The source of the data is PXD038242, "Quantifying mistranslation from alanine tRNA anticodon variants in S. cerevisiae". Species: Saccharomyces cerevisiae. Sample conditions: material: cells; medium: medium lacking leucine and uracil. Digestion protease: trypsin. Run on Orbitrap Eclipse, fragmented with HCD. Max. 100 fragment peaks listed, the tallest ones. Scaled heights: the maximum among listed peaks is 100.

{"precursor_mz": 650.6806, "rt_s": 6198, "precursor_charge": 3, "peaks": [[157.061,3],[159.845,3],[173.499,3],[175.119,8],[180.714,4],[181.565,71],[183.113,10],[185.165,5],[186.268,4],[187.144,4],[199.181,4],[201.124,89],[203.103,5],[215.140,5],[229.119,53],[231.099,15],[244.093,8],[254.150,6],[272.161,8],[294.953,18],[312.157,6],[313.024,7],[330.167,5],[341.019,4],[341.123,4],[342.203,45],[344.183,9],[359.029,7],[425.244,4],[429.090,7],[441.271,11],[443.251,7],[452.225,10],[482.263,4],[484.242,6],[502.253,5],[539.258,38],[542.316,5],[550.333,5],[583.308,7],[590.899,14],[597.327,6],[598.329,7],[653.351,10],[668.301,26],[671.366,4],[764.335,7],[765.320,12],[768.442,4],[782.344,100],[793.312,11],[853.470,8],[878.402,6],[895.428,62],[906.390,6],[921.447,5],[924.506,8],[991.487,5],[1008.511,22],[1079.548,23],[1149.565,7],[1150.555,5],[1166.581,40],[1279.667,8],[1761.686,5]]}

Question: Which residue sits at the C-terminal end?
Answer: Arginine (R)

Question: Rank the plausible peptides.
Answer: DLLVTEISALINESYNR
Confidence in the match: secure

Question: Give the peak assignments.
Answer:
y1 175.119
y3 452.225
y4 539.258
y5 668.301
y6 782.344
y7 895.428
y8 1008.511
y9 1079.548
y10 1166.581
y11 1279.667
b2 229.119
b3 342.203
b4 441.271
b5 542.316
b6 671.366
y6-H2O 764.335
y6-NH3 765.320
y7-NH3 878.402
y8-NH3 991.487
y10-NH3 1149.565
b6-H2O 653.351
b8-H2O 853.470
b9-H2O 924.506
a2 201.124
internal TE-CO 203.103
internal TE 231.099
internal NE 244.093
internal ISA-H2O 254.150
internal ISA 272.161
internal VTE-H2O 312.157
internal VTE 330.167
internal TEI 344.183
internal LVTE 443.251